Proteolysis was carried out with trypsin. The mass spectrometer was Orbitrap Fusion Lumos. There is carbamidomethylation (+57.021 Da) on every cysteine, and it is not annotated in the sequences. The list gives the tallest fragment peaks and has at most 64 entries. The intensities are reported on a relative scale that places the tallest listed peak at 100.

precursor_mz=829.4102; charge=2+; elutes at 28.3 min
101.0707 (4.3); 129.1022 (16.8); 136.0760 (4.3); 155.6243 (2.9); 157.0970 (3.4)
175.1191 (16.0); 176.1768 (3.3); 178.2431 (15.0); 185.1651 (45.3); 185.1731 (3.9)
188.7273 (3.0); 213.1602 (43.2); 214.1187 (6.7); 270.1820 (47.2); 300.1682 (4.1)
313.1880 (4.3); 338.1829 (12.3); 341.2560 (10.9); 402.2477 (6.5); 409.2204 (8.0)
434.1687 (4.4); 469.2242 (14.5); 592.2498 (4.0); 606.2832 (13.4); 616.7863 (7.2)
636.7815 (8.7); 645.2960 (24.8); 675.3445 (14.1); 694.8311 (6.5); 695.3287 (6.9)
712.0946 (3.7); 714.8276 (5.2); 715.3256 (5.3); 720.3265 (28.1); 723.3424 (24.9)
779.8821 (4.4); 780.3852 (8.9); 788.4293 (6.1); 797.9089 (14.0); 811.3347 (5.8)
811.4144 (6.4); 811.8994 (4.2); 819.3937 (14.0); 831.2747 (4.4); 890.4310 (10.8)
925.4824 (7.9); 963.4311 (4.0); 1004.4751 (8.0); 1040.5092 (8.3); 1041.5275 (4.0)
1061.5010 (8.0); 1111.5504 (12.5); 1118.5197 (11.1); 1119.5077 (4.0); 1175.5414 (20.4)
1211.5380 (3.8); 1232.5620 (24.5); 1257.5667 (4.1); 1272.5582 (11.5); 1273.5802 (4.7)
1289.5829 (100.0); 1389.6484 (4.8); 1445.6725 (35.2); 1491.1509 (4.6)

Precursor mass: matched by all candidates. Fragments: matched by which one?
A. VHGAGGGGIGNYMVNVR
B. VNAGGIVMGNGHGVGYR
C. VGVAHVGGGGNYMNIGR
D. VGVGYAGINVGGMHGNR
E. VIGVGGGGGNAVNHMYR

It is E, VIGVGGGGGNAVNHMYR. Number of matched b and y ions: 3 for A, 4 for B, 3 for C, 5 for D and 21 for E.

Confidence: 90%
Fragment assignments:
129.1022 internal GV-CO
136.0760 imm Y
157.0970 internal GV
175.1191 y1+
185.1651 a2+
213.1602 b2+
214.1187 internal VN
270.1820 b3+
338.1829 y2+
469.2242 y3+
606.2832 y4+
616.7863 y12++
636.7815 y13-NH3++
645.2960 y13++
694.8311 y14++
695.3287 y14++ M+1
714.8276 y15-NH3++
715.3256 y15-NH3++ M+1
720.3265 y5+
723.3424 y15++
779.8821 y16++
819.3937 y6+
890.4310 y7+
1004.4751 y8+
1061.5010 y9+
1118.5197 y10+
1175.5414 y11+
1232.5620 y12+
1272.5582 y13-NH3+
1289.5829 y13+
1445.6725 y15+
Probably co-isolated: ASQM[Oxidation]IADHIGTDLNR [z=2] - y3+ 402.2477, b4+ 434.1687, y6+ 675.3445, y7+ 788.4293, y8+ 925.4824, y9+ 1040.5092, y10+ 1111.5504